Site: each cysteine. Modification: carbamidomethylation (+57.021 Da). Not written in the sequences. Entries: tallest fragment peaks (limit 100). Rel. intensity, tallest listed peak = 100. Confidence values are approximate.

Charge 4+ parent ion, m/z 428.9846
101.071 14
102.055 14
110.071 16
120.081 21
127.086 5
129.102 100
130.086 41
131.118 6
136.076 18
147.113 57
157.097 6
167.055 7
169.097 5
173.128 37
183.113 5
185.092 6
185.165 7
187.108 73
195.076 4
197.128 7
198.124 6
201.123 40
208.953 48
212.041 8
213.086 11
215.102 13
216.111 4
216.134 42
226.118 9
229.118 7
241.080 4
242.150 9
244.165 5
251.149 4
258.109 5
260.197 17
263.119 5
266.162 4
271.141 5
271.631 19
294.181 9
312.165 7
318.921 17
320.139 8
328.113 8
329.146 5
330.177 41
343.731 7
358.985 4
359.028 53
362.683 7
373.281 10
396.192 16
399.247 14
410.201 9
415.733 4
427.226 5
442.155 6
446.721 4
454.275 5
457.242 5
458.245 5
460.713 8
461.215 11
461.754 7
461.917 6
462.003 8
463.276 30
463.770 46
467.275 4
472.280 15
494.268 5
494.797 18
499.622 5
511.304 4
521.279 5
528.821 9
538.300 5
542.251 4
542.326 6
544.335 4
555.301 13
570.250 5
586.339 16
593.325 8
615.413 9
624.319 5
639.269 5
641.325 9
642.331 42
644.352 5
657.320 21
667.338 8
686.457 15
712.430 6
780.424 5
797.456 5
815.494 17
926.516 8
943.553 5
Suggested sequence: SKNPDDLQEANKLIK, 99%
Modified residues: none | Elemental formula: C73H125N21O26 | Monoisotopic mass: 1711.9105 Da | Precursor mass error: -0.7 ppm | Bond coverage: 12 of 14 | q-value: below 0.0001 | Source protein: ADP-ribosylation factor-binding protein GGA3 (GGA3, Q9NZ52) | Position in protein: 184-198 | Taxon: Homo sapiens | Observed mass: 1711.909 Da
Matched peaks:
y1 +K 147.113
y2 +I 260.197
y3 +L 373.281
y5 +NK 615.413
y6 +A 686.457
y6²⁺ 343.731
y7 +E 815.494
y8 +Q 943.553
y8²⁺ 472.280
y9²⁺ +L 528.821
y10²⁺ +D 586.339
y12³⁺ +PD 461.917
b2 +SK 216.134
b3 +N 330.177
b4 +P 427.226
b5 +D 542.251
b5²⁺ 271.631
b6²⁺ +D 329.146
y1-H2O 129.102
y1-NH3 130.086
y7-H2O²⁺ 399.247
y8-NH3 926.516
y8-H2O²⁺ 463.276
y8-NH3²⁺ 463.770
b2-H2O 198.124
b3-H2O 312.165
b4-NH3 410.201
b5-NH3²⁺ 263.119
b6-H2O 639.269
b6-H2O²⁺ 320.139
int. PDD 328.113
int. NPDD 442.155
imm. Q 101.071
imm. E 102.055

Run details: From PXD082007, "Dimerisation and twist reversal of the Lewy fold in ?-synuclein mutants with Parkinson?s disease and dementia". The sample was sourced from Homo sapiens. Sample conditions: material: brain; extract: sarkosyl-insoluble fraction; clinical group: Parkinson's disease; method: label-free LC-MS/MS, Q Exactive Plus. The protein sample was treated with trypsin for digestion. Fragmentation | HCD.